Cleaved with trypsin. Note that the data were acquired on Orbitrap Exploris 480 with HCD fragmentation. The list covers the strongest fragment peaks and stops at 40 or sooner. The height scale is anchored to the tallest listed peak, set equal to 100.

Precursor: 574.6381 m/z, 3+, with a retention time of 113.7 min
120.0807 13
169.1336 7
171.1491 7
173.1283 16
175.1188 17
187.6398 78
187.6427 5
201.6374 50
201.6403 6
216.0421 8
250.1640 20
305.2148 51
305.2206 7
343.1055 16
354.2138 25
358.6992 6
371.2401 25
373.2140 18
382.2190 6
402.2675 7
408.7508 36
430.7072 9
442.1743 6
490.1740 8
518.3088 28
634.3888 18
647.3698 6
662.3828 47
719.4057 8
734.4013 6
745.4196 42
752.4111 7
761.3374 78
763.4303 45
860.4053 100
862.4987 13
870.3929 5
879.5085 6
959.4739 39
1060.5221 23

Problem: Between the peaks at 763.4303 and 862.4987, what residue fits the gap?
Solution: The peaks are 99.0684 apart, matching valine (V) with residue mass 99.0684.

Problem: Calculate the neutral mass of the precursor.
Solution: It comes to 1720.892 Da, via (m/z − 1.00728) × 3.

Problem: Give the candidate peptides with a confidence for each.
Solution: (tmtpro)-PPYTVVY(ph)FPVR - 99%

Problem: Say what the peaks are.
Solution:
- 120.0807: immonium F
- 175.1188: y1
- 216.0421: immonium Y(ph)
- 305.2148: intact tag
- 343.1055: int VY(ph)
- 354.2138: y3-NH3
- 371.2401: y3
- 402.2675: b1
- 430.7072: y6^2
- 442.1743: int VVY(ph)
- 490.1740: int VY(ph)F
- 518.3088: y4
- 634.3888: a3
- 662.3828: b3
- 745.4196: b4-H2O
- 761.3374: y5
- 763.4303: b4
- 860.4053: y6
- 862.4987: b5
- 959.4739: y7
- 1060.5221: y8